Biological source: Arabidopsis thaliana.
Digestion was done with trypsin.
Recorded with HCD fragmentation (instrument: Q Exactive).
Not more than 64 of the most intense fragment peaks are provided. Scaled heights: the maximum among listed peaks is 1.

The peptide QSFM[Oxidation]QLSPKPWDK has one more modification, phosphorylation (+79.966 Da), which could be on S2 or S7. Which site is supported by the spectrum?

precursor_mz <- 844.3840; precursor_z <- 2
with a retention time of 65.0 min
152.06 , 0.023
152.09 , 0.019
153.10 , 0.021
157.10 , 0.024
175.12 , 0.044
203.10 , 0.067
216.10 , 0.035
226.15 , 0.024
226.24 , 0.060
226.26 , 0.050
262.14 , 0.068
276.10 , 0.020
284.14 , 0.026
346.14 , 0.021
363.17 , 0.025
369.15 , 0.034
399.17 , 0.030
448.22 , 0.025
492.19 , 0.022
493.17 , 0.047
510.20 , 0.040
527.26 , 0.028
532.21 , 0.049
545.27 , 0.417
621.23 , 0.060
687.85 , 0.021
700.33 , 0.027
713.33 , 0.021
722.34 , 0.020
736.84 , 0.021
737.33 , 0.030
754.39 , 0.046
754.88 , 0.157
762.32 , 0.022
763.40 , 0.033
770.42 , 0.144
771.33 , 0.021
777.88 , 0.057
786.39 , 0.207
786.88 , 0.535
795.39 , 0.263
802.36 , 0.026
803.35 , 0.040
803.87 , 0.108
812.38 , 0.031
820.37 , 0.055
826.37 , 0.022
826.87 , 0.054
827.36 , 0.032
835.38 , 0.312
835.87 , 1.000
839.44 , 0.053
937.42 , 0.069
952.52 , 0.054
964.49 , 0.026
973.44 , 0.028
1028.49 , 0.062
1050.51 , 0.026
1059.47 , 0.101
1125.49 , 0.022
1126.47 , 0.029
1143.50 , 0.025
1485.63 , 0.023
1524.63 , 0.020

Ion(s) b2 at 216.10, b4 at 510.20 and y7 at 937.42: match for S7, no match for S2. The modification is located at S7, i.e. QSFM[Oxidation]QLS[Phospho]PKPWDK.

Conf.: firm, 99%
Identified fragments: 216.10 [b2], 226.15 [int. PK], 262.14 [y2], 276.10 [int. M[Oxidation]Q], 284.14 [int. PW], 346.14 [b3-NH3], 363.17 [b3], 399.17 [int. PWD], 448.22 [y3], 492.19 [b4-H2O], 493.17 [b4-NH3], 510.20 [b4], 527.26 [y4-H2O], 545.27 [y4], 621.23 [b5-NH3], 687.85 [y11-H3PO4++], 722.34 [b12-H3PO4++], 736.84 [y11++], 737.33 [y11++ M+1], 762.32 [b12-H2O++], 770.42 [y6], 771.33 [b12++], 795.39 [precursor-H3PO4++], 812.38 [precursor-CH4SO++], 820.37 [b7-H3PO4], 835.38 [precursor-H2O++], 835.87 [precursor-NH3++], 839.44 [y7-H3PO4], 937.42 [y7], 952.52 [y8-H3PO4], 1050.51 [y8], 1125.49 [b9-H2O], 1126.47 [b9-NH3], 1143.50 [b9], 1524.63 [b12-NH3]